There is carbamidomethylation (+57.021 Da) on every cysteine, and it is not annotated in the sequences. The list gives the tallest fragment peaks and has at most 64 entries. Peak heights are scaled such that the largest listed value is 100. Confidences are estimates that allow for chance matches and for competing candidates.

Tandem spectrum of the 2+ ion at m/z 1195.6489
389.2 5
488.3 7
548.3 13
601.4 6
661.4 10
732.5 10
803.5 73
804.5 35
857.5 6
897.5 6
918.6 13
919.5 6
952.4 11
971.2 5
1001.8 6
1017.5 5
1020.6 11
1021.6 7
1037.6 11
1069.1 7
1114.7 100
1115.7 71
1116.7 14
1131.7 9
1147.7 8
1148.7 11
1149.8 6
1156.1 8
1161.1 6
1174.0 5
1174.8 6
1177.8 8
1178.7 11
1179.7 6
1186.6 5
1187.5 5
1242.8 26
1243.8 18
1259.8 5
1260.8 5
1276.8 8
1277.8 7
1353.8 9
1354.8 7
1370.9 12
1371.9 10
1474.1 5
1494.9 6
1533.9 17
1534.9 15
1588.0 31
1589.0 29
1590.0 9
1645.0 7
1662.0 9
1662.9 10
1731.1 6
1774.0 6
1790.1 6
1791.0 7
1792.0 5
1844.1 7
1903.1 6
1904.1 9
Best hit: GFLAVLQQYQKPVDAALGTSQR (almost certain)
Formula: C107H172N30O32; Theoretical neutral mass: 2389.2754 Da; Precursor mass error: +3.3 ppm; Share of listed intensity explained: 80%; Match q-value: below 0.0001; From protein: CoA-substrate-specific enzyme activase (H641_01653, U1GMX3); Residues: 1302-1323; Protein's organism: Cutibacterium granulosum; Order not fixed by the main ion series: G1-A4, G18-R22
Assignments: 548.3 y5, 661.4 y6 +L, 732.5 y7 +A, 803.5 y8 +A, 918.6 y9 +D, 1017.5 y10 +V, 1114.7 y11 +P, 1242.8 y12 +K, 1370.9 y13 +Q, 1533.9 y14 +Y, 1662.0 y15 +Q, 1790.1 y16 +Q, 1903.1 y17 +L, 952.4 y17++, 1001.8 y18++ +V, 389.2 b4, 488.3 b5 +V, 601.4 b6 +L, 857.5 b8 +QQ, 1020.6 b9 +Y, 1148.7 b10 +Q, 1276.8 b11 +K, 1588.0 b14 +PVD, 1353.8 y13-NH3, 1645.0 y15-NH3, 1131.7 b10-NH3, 1259.8 b11-NH3, 804.5 y8 isotope, 919.5 y9 isotope, 1021.6 b9 isotope, 1115.7 y11 isotope, 1149.8 b10 isotope, 1243.8 y12 isotope, 1260.8 b11-NH3 isotope, 1277.8 b11 isotope, 1354.8 y13-NH3 isotope, 1371.9 y13 isotope, 1534.9 y14 isotope, 1589.0 b14 isotope, 1662.9 y15 isotope, 1791.0 y16 isotope

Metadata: In terms of species, the sample is from Cutibacterium granulosum DSM 20700. Protease for the digest: trypsin. The peptide ions were fragmented by CID; the mass spectrometer was Orbitrap Fusion Lumos. The fragment scans are low resolution (about ±0.5 m/z).